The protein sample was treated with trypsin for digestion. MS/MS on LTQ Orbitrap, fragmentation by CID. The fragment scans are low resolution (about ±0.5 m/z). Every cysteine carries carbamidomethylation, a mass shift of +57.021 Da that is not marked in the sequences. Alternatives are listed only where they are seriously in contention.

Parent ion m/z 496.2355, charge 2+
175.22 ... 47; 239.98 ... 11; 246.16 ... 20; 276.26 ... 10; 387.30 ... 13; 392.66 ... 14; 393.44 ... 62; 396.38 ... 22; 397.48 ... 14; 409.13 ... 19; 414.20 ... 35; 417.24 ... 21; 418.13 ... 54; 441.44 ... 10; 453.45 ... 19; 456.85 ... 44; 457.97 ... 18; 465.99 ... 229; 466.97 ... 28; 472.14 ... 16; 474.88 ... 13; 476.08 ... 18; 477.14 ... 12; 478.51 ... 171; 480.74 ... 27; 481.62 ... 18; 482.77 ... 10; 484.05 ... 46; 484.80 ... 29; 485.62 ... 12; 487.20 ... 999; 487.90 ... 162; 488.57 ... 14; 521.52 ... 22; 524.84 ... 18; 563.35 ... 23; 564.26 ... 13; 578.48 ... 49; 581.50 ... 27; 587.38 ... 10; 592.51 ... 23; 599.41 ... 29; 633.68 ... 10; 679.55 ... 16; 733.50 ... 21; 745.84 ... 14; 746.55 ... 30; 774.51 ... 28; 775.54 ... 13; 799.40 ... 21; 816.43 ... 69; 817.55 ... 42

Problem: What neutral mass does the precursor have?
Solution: The expression (m/z − 1.00728) × 2 evaluates to 990.456 Da.

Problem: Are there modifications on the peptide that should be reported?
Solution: Yes. The peptide carries the following: cyclisation to pyroglutamate on the N-terminus.

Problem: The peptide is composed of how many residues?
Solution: 10 residues.

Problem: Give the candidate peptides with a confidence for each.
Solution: (pyro)-QSGGTGQFAR (confident, 99%)

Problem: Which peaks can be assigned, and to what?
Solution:
y(1)+	175.22
y(3)+	393.44
b(5)-H2O+	396.38
b(5)+	414.20
parent-H2O++	487.20
y(4)+	521.52
y(5)+	578.48
b(7)-H2O+	581.50
b(7)+	599.41
b(8)+	746.55
b(9)-H2O+	799.40